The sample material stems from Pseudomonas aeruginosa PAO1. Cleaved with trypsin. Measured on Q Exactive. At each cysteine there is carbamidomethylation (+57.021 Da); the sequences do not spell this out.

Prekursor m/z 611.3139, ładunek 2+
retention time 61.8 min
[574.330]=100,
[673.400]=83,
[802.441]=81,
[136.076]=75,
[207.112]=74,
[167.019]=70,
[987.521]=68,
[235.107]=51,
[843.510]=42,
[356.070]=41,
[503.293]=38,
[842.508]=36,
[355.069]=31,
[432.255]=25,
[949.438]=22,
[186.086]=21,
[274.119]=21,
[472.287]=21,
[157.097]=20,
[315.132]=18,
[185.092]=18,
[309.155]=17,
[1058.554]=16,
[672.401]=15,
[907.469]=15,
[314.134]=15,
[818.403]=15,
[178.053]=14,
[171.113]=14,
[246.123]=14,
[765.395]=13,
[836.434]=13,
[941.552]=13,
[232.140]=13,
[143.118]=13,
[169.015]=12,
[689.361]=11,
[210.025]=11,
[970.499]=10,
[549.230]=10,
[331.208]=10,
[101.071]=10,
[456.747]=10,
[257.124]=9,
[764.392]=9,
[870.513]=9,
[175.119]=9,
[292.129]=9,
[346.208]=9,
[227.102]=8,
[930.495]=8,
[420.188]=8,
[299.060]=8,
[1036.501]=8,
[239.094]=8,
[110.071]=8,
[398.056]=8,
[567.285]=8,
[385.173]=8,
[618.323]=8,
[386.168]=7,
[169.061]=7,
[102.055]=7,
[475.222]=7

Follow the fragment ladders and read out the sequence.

From precursor m/z 611.3139 and charge 2+, the neutral mass comes to 1220.613 Da.

Here is the y series, read from the C-terminus and starting from water plus a proton (19.018):
y1 175.119: +156.101 = R
y2 232.140: +57.021 = G
y3 331.208: +99.068 = V
y4 432.255: +101.047 = T
y5 503.293: +71.038 = A
y6 574.330: +71.037 = A
y7 673.400: +99.070 = V
y8 802.441: +129.041 = E
y9 930.495: +128.054 = Q
y10 987.521: +57.026 = G
y11 1058.554: +71.033 = A
Intact peptide (MH+) less the final y ion: 163.07 = Y

b ions read from the N-terminal end; the starting point is a proton (1.007):
b2 235.107: +234.100 = possibly A + Y, or F + S, or H + P
b3 292.129: +57.022 = G
b4 420.188: +128.059 = Q
b5 549.230: +129.042 = E

The spectrum is assigned to YAGQEVAATVGR, calculated mass 1220.615 Da.

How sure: very strong
What each peak is:
* 574.330 = y6
* 673.400 = y7
* 802.441 = y8
* 136.076 = imm(Y)
* 207.112 = a2
* 987.521 = y10
* 235.107 = b2
* 503.293 = y5
* 432.255 = y4
* 186.086 = GQ internal
* 274.119 = b3-H2O
* 157.097 = VG internal
* 315.132 = GQE internal
* 1058.554 = y11
* 171.113 = VA internal
* 232.140 = y2
* 143.118 = VA-CO internal
* 970.499 = y10-NH3
* 549.230 = b5
* 331.208 = y3
* 101.071 = imm(Q)
* 456.747 = y9-H2O++
* 257.124 = AGQ internal
* 175.119 = y1
* 292.129 = b3
* 930.495 = y9
* 420.188 = b4
* 386.168 = AGQE internal
* 102.055 = imm(E)
Likely also present: SWMEAGEKER [z=2] - y5 618.323, y6 689.361, y7 818.403, y8 949.438